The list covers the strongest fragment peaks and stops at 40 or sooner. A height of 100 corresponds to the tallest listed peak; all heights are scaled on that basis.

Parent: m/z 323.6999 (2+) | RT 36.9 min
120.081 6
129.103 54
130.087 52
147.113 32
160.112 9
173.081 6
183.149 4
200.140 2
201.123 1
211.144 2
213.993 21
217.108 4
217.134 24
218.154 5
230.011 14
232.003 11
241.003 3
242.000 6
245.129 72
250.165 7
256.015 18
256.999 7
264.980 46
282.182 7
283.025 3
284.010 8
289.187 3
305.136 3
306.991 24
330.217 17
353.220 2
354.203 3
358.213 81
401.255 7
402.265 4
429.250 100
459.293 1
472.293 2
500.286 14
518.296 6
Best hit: KSAAAAK
Confidence: 75%
Neutral mass: 645.385 Da
Annotated peaks: 429.250 b5, 358.213 b4, 129.103 y1-H2O, 130.087 y1-NH3, 147.113 y1, 330.217 a4, 500.286 b6, 401.255 a5, 518.296 y6, 218.154 y2, 289.187 y3, 200.140 y2-H2O, 472.293 a6, 201.123 y2-NH3

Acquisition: The sample was taken from Homo sapiens. Fragmentation used: HCD.